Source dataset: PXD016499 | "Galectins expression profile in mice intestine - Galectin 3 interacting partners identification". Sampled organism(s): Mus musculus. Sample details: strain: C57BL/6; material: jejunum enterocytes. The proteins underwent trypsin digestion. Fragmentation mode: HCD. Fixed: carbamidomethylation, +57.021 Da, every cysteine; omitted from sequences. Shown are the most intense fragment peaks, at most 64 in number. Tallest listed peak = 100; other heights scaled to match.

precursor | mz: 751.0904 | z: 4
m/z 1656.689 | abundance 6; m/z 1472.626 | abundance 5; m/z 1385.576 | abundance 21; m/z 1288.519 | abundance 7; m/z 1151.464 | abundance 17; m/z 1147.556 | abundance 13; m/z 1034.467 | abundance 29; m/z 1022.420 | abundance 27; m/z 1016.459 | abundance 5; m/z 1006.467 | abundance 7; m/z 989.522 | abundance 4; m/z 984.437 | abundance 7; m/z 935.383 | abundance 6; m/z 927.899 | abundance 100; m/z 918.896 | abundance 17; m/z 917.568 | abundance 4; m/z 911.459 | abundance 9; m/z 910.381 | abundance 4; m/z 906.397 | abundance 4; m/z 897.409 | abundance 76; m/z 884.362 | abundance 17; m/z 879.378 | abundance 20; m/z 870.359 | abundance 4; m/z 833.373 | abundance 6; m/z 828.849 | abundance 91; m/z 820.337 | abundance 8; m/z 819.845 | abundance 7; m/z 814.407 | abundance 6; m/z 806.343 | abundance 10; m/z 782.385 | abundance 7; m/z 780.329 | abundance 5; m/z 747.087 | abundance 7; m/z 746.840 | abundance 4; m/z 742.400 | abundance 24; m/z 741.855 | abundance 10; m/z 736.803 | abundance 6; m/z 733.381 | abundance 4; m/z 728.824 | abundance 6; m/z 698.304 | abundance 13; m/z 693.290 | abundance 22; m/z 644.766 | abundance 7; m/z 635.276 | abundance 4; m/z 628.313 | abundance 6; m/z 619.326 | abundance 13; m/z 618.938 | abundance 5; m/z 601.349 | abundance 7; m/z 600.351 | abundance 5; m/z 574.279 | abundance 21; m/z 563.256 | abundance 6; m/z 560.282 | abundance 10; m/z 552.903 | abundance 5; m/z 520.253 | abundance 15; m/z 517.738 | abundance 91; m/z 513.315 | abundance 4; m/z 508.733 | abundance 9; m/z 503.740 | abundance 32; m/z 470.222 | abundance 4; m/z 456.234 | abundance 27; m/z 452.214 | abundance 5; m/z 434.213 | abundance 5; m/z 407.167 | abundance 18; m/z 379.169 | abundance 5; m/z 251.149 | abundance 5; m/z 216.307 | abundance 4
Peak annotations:
y3 +CVR	434.213
y4 +E	563.256
y6 +NE	806.343
y7 +E	935.383
y8 +S	1022.420
y9 +E	1151.464
y10 +H	1288.519
y10 2+	644.766
y11 +P	1385.576
y11 2+	693.290
y12 +S	1472.626
y12 2+	736.803
y13 2+ +S	780.329
y14 +P	1656.689
y14 2+	828.849
y14 3+	552.903
y15 2+ +T	879.378
y16 2+ +P	927.899
y16 3+	618.938
y17 2+ +L	984.437
b4	407.167
b5 +I	520.253
b6 +V	619.326
b7 +Y	782.385
b8 +D	897.409
b9 +H	1034.467
b9 2+	517.738
b10 +L	1147.556
b10 2+	574.279
y14-H2O 2+	819.845
y14-NH3 2+	820.337
y15-H2O 2+	870.359
y16-H2O 2+	918.896
b9-H2O	1016.459
b9-H2O 2+	508.733
a4	379.169
a9	1006.467
precursor-NH3 4+	746.840
internal HI	251.149
internal PTPSS	470.222
internal PSSPHE	635.276
precursor-NH3 4+ isotope	747.087
Shortlist:
#1 [Delta:H(2)C(2)]-EGGHIVYDHLPTPSSPHESENEECVR	very likely
Modified residues: an acetaldehyde adduct on the N-terminus
Monoisotopic mass: 3000.3308 Da
Mass error: +0.6 ppm
Taxon: Mus musculus
Observed mass: 3000.332 Da
Order not shown by the fragments: E1-H4, N21-E22, C24-R26